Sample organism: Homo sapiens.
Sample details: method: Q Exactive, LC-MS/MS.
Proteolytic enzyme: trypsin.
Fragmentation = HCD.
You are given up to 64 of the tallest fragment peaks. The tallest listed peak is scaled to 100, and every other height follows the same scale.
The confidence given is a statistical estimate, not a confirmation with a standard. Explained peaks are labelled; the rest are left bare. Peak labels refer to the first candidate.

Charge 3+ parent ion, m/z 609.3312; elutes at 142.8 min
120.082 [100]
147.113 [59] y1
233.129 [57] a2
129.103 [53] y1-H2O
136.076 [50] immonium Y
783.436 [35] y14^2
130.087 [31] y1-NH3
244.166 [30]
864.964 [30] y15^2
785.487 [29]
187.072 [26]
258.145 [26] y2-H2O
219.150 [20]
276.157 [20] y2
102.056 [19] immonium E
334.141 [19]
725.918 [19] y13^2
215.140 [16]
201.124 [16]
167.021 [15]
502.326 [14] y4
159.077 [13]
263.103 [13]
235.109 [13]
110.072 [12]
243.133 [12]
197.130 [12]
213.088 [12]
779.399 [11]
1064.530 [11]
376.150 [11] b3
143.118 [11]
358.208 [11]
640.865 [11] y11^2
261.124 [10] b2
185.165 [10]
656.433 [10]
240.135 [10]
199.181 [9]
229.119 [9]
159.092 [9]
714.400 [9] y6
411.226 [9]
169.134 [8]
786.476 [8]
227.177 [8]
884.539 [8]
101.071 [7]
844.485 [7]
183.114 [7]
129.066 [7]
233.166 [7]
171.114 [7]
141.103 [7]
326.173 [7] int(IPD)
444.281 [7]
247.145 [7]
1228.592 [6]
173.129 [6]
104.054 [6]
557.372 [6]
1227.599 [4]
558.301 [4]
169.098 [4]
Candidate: PYDGIPAREIPDLLEK (almost certain, 99%)
Calculated mass: 1824.9622 Da
Mass error: +5.3 ppm
Taxon: Homo sapiens
Neutral mass: 1824.972 Da